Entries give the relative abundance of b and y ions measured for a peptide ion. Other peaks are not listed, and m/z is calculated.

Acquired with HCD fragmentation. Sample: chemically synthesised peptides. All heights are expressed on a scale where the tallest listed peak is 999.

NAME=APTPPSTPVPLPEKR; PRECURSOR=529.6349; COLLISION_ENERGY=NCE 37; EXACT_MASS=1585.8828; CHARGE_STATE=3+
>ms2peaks
	1220.700 : 60 "y(11)"
	1123.647 : 30 "y(10)"
	1036.615 : 20 "y(9)"
	935.567 : 170 "y(8)"
	848.451 : 100 "b(9)"
	838.515 : 30 "y(7)"
	749.383 : 10 "b(8)"
	739.446 : 999 "y(6)"
	659.380 : 190 "y(12)^2"
	652.330 : 300 "b(7)"
	642.393 : 80 "y(5)"
	610.854 : 40 "y(11)^2"
	529.309 : 739 "y(4)"
	518.811 : 20 "y(9)^2"
	468.287 : 20 "y(8)^2"
	464.250 : 20 "b(5)"
	432.257 : 30 "y(3)"
	370.227 : 80 "y(6)^2"
	367.198 : 20 "b(4)"
	303.214 : 250 "y(2)"
	270.145 : 40 "b(3)"
	265.158 : 90 "y(4)^2"
	175.119 : 140 "y(1)"
	169.097 : 130 "b(2)"
END

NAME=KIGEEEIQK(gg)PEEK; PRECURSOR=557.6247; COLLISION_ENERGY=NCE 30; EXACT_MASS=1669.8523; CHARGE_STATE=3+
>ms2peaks
	1169.616 : 20 "b(9)"
	1114.574 : 20 "y(8)"
	985.531 : 60 "y(7)"
	927.478 : 160 "b(8)"
	872.447 : 260 "y(6)"
	799.420 : 280 "b(7)"
	771.886 : 50 "y(12)^2"
	762.881 : 20 "b(12)^2"
	744.389 : 440 "y(5)"
	715.344 : 50 "y(11)^2"
	698.359 : 20 "b(11)^2"
	686.336 : 599 "b(6)"
	622.312 : 10 "y(9)^2"
	585.312 : 80 "b(9)^2"
	557.293 : 210 "b(5)"
	502.251 : 999 "y(4)"
	493.269 : 50 "y(7)^2"
	464.243 : 10 "b(8)^2"
	436.727 : 40 "y(6)^2"
	405.198 : 30 "y(3)"
	400.213 : 20 "b(7)^2"
	372.698 : 50 "y(5)^2"
	343.671 : 20 "b(6)^2"
	299.208 : 10 "b(3)"
	276.155 : 190 "y(2)"
	251.629 : 40 "y(4)^2"
	242.186 : 30 "b(2)"
	147.113 : 70 "y(1)"
END

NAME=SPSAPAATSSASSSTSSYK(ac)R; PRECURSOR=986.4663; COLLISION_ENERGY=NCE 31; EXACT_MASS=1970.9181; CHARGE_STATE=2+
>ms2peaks
	1629.771 : 999 "y(16)"
	1532.719 : 160 "y(15)"
	1461.682 : 320 "y(14)"
	1390.645 : 579 "y(13)"
	1290.581 : 180 "b(15)"
	1289.597 : 549 "y(12)"
	1202.565 : 360 "y(11)"
	1115.533 : 280 "y(10)"
	1044.496 : 500 "y(9)"
	957.464 : 240 "y(8)"
	942.950 : 80 "y(19)^2"
	870.432 : 60 "y(7)"
	850.908 : 140 "y(17)^2"
	815.389 : 569 "y(16)^2"
	783.400 : 50 "y(6)"
	682.352 : 70 "y(5)"
	582.288 : 80 "b(7)"
	511.251 : 50 "b(6)"
	343.161 : 340 "b(4)"
	272.124 : 240 "b(3)"
	185.092 : 200 "b(2)"
	175.119 : 70 "y(1)"
END

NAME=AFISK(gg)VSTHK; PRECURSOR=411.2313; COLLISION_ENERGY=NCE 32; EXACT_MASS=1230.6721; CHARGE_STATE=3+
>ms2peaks
	900.490 : 999 "y(7)"
	813.458 : 300 "y(6)"
	580.825 : 20 "y(9)^2"
	571.320 : 929 "y(5)"
	507.291 : 280 "y(8)^2"
	472.251 : 749 "y(4)"
	450.749 : 759 "y(7)^2"
	407.233 : 210 "y(6)^2"
	385.219 : 210 "y(3)"
	332.197 : 20 "b(3)"
	284.172 : 340 "y(2)"
	219.113 : 430 "b(2)"
	147.113 : 200 "y(1)"
END

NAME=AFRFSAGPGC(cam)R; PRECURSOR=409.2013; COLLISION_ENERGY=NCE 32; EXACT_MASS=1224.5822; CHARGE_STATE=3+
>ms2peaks
	851.383 : 20 "y(8)"
	737.373 : 230 "b(7)"
	704.314 : 20 "y(7)"
	680.352 : 90 "b(6)"
	617.282 : 80 "y(6)"
	609.314 : 190 "b(5)"
	577.780 : 180 "y(10)^2"
	546.245 : 390 "y(5)"
	522.282 : 30 "b(4)"
	504.246 : 120 "y(9)^2"
	489.224 : 649 "y(4)"
	392.171 : 999 "y(3)"
	375.214 : 120 "b(3)"
	335.150 : 90 "y(2)"
	305.161 : 10 "b(5)^2"
	273.626 : 90 "y(5)^2"
	245.116 : 769 "y(4)^2"
	219.113 : 30 "b(2)"
	175.119 : 150 "y(1)"
END

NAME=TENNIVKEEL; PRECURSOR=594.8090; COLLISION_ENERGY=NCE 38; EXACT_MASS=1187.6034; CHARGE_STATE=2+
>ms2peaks
	1087.563 : 10 "y(9)"
	1057.516 : 30 "b(9)"
	958.520 : 60 "y(8)"
	928.473 : 60 "b(8)"
	844.477 : 40 "y(7)"
	799.431 : 20 "b(7)"
	730.435 : 80 "y(6)"
	671.336 : 30 "b(6)"
	617.350 : 539 "y(5)"
	572.267 : 210 "b(5)"
	518.282 : 959 "y(4)"
	459.183 : 360 "b(4)"
	390.187 : 80 "y(3)"
	345.140 : 180 "b(3)"
	261.145 : 30 "y(2)"
	231.098 : 999 "b(2)"
	132.102 : 500 "y(1)"
END

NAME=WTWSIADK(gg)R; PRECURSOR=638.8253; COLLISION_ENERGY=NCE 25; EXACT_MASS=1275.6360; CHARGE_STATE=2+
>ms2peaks
	1102.532 : 50 "b(8)"
	1090.564 : 180 "y(8)"
	989.516 : 999 "y(7)"
	860.394 : 60 "b(7)"
	803.437 : 779 "y(6)"
	745.367 : 40 "b(6)"
	716.405 : 360 "y(5)"
	603.321 : 719 "y(4)"
	561.246 : 70 "b(4)"
	545.786 : 80 "y(8)^2"
	532.284 : 170 "y(3)"
	495.262 : 460 "y(7)^2"
	474.214 : 60 "b(3)"
	417.257 : 370 "y(2)"
	288.134 : 430 "b(2)"
	175.119 : 80 "y(1)"
END

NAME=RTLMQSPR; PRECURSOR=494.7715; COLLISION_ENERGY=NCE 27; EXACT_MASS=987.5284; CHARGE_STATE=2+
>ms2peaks
	832.435 : 899 "y(7)"
	814.424 : 180 "b(7)"
	731.387 : 200 "y(6)"
	717.371 : 999 "b(6)"
	630.339 : 350 "b(5)"
	618.303 : 110 "y(5)"
	502.281 : 240 "b(4)"
	487.262 : 380 "y(4)"
	371.240 : 90 "b(3)"
	359.189 : 110 "b(6)^2"
	315.673 : 50 "b(5)^2"
	272.172 : 200 "y(2)"
	258.156 : 60 "b(2)"
	175.119 : 390 "y(1)"
END

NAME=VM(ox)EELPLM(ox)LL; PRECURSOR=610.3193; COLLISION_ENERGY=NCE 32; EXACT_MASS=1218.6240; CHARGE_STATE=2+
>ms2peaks
	1088.537 : 30 "b(9)"
	975.453 : 330 "b(8)"
	828.417 : 919 "b(7)"
	715.442 : 30 "y(6)"
	715.333 : 330 "b(6)"
	618.280 : 999 "b(5)"
	602.358 : 260 "y(5)"
	505.196 : 300 "b(4)"
	392.221 : 160 "y(3)"
	376.154 : 110 "b(3)"
	247.111 : 180 "b(2)"
	245.186 : 529 "y(2)"
	132.102 : 100 "y(1)"
END

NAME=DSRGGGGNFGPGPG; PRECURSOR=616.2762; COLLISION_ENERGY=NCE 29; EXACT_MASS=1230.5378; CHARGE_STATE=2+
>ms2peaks
	1059.460 : 470 "b(12)"
	905.386 : 919 "b(10)"
	848.365 : 260 "b(9)"
	701.296 : 190 "b(8)"
	587.253 : 30 "b(7)"
	531.256 : 70 "y(6)"
	530.232 : 60 "b(6)"
	501.723 : 30 "b(11)^2"
	473.210 : 20 "b(5)"
	453.197 : 80 "b(10)^2"
	424.686 : 30 "b(9)^2"
	384.188 : 310 "y(5)"
	359.167 : 40 "b(3)"
	327.166 : 839 "y(4)"
	230.114 : 170 "y(3)"
	173.092 : 999 "y(2)"
END